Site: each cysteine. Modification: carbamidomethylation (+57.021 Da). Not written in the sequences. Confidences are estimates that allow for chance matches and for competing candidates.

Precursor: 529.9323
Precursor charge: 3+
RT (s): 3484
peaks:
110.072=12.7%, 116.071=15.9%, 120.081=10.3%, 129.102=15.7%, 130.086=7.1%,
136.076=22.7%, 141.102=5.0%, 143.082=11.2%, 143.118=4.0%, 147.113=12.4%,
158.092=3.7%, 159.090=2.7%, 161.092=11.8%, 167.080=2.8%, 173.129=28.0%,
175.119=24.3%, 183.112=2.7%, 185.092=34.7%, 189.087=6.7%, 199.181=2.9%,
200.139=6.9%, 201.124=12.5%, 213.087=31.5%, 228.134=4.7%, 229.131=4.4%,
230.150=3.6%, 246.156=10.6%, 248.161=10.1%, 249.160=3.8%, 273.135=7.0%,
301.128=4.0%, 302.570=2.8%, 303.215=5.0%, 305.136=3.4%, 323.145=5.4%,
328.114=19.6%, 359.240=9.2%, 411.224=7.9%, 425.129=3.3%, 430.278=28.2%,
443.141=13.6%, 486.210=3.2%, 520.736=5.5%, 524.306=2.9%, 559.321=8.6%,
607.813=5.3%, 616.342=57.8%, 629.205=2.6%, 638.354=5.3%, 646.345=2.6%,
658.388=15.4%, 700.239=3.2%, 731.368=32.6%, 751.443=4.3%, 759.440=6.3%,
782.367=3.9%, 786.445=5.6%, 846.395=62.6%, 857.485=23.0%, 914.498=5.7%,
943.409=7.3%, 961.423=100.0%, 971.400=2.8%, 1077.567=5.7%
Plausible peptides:
* STGQHYYLNIYTK	high
Elemental formula: C73H106N18O22
Explained intensity: 19%
Bond coverage: 9 of 12
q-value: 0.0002
Protein's organism: Tenebrio molitor
Neutral mass: 1586.775 Da
Marked peaks:
  110.072 imm(H)
  116.071 y2-NH3^2+
  129.102 y1-H2O
  130.086 y1-NH3
  136.076 imm(Y)
  147.113 y1
  161.092 a2
  189.087 b2
  230.150 y2-H2O
  248.161 y2
  411.224 y3
  524.306 y4
  607.813 y9^2+
  638.354 y5
  914.498 y7
  1077.567 y8

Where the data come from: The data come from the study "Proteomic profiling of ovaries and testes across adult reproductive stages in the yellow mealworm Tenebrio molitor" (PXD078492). Source organism: Tenebrio molitor. Cleaved with trypsin. The measurements used Q Exactive HF as the mass spectrometer and HCD for fragmentation.